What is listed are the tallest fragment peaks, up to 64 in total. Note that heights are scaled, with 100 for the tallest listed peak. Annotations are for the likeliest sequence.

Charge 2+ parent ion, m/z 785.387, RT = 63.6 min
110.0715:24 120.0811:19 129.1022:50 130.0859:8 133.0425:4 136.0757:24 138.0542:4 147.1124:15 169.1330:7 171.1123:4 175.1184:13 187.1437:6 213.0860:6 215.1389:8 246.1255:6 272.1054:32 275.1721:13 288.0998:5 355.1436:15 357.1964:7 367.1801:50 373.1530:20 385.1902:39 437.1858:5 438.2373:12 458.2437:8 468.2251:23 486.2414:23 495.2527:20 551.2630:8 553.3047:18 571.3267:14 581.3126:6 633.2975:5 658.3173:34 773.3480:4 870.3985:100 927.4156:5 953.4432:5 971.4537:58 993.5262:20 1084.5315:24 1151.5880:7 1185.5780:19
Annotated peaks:
129.1022,y1-H2O
130.0859,y1-NH3
136.0757,Imm-Y
147.1124,y1
187.1437,LT-CO internal
213.0860,PD internal
215.1389,LT internal
272.1054,b2
275.1721,y3
357.1964,a3
367.1801,b3-H2O
385.1902,b3
438.2373,y4
458.2437,a4
468.2251,b4-H2O
486.2414,b4
495.2527,y5
581.3126,b5-H2O
658.3173,y6
773.3480,y7
870.3985,y8
953.4432,y9-H2O
971.4537,y9
1084.5315,y10
1185.5780,y11
Peptide call: C[Pyro-carbamidomethyl]KLTITPDYGYGAK
How sure: more likely than not
Could also be: -

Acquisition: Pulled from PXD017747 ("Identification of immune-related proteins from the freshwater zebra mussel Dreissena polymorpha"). Sampled organism(s): Dreissena polymorpha. The digesting enzyme was trypsin. Instrument | Q Exactive HF.